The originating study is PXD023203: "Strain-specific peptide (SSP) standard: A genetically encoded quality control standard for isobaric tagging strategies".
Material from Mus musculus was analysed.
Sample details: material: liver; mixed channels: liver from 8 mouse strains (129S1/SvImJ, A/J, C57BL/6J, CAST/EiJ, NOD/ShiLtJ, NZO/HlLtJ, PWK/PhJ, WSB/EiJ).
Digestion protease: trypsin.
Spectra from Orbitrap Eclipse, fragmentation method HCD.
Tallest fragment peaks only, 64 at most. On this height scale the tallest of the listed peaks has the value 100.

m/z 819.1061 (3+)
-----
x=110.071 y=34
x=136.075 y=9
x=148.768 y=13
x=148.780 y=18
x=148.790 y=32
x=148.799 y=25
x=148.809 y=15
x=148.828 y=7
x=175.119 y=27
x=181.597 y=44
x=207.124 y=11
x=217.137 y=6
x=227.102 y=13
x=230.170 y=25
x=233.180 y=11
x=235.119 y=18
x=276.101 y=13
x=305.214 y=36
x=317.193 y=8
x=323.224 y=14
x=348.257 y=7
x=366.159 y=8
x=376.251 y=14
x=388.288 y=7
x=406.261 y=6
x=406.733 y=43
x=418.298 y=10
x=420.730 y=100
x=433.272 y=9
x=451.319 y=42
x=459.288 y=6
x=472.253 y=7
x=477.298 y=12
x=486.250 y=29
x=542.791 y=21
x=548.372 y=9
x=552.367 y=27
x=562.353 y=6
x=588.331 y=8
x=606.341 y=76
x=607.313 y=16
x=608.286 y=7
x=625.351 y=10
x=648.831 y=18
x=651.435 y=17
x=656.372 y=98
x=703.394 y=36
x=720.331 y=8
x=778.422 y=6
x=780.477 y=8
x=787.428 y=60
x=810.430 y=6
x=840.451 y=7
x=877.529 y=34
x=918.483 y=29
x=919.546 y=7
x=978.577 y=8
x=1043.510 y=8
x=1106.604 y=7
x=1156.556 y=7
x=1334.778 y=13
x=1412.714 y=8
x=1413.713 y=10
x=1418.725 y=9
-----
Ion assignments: y1 451.319, y2 552.367, y3 651.435, y4 780.477, y5 877.529, y6 978.577, b1 376.251, b2 477.298, b3 606.341, b4 703.394, b5 840.451, b5++ 420.730, b6++ 486.250, b7++ 542.791, b8++ 607.313, b2-H2O 459.288, b3-H2O 588.331, b9-H2O++ 648.831, a1 348.257, int PH-CO 207.124, int EP 227.102, int PH 235.119, int PHM 366.159, int PHMLE 608.286, immonium H 110.071, immonium Y 136.075, whole tag 305.214
Sequence: [TMTpro]-ATEPHMLETYTPEVTK[TMTpro] 0.99
Explained intensity: 49%; Backbone bonds with an ion: 14 of 15; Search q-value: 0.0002; Protein match: Exportin-7 (Xpo7, Q9EPK7); Protein positions: 396-411; Species: Mus musculus; Precursor neutral mass: 2454.296 Da